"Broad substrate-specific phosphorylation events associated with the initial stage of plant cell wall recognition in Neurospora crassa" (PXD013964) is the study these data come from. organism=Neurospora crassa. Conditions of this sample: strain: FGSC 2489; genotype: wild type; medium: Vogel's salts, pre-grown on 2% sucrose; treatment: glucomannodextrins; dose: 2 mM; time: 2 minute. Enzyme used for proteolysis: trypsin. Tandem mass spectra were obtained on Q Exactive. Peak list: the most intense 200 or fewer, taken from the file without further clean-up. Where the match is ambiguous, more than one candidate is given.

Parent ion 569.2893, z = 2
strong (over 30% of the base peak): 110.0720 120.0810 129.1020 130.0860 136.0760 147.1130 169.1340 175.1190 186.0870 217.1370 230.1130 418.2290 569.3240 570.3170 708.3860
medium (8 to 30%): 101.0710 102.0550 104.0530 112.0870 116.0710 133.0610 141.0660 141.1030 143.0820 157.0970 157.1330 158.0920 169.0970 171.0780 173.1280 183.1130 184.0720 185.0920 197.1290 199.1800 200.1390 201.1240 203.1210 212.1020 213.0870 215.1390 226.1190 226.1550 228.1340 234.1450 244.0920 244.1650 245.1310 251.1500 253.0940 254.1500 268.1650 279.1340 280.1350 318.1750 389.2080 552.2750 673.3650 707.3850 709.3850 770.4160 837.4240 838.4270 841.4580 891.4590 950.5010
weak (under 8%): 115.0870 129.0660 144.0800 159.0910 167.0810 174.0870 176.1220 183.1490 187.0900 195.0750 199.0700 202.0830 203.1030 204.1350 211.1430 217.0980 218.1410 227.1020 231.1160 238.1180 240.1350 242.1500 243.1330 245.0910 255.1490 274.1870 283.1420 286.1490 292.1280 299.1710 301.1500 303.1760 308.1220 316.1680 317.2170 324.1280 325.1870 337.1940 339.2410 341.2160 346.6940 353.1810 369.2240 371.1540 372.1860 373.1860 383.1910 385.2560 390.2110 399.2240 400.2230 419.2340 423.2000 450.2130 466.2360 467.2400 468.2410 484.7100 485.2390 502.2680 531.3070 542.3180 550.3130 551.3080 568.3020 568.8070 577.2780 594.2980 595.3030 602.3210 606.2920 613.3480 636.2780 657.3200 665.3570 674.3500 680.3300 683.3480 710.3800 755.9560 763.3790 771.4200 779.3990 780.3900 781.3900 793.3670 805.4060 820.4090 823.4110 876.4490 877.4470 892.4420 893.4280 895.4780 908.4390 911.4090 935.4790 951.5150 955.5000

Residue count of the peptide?
10 residues.

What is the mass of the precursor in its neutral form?
Computed: 1136.564 Da. Method: (m/z − 1.00728) × 2.

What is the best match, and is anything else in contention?
FNPNIYANGK (prob. 99%)

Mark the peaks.
129.1020 (y1-H2O) | 120.0810 (imm F) | 136.0760 (imm Y) | 147.1130 (y1) | 130.0860 (y1-NH3) | 552.2750 (y5) | 318.1750 (y3) | 389.2080 (y4) | 876.4490 (y8) | 204.1350 (y2) | 245.0910 (b2-NH3) | 779.3990 (y7) | 877.4470 (y8 isotope) | 390.2110 (y4 isotope) | 301.1500 (y3-NH3) | 372.1860 (y4-NH3) | 665.3570 (y6)

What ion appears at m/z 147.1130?
The ion y1 gives the peak at m/z 147.1130; it corresponds to the last residue (K), charge 1+.

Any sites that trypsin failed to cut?
Zero missed sites.

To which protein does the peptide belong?
Ubiquitin-conjugating enzyme E2Z (NCU02688, V5IQI3), residues 81 to 90.